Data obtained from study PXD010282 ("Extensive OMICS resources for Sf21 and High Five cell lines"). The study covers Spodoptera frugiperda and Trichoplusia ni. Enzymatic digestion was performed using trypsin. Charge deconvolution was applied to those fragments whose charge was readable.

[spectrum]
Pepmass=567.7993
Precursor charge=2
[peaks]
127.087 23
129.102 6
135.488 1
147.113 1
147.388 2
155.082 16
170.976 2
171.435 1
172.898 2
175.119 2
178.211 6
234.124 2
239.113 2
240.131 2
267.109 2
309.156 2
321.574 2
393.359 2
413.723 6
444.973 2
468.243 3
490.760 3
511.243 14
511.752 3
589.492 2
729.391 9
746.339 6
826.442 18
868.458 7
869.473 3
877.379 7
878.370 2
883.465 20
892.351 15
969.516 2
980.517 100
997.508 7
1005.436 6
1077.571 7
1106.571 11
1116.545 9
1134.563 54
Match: GPPGPPGLTGER, high
Source protein: Collagen alpha-1(IV) chain (LOC113501210, A0A7E5WBL6)
Organism: Trichoplusia ni
Neutral mass: 1133.584 Da
Explained peaks: a2 127.087 | b2 155.082 | y1 175.119 | b3-18 234.124 | b4 309.156 | y8(2+) 413.723 | y10(2+) 490.760 | y7 729.391 | y8 826.442 | y9 883.465 | y10 980.517 | y11 1077.571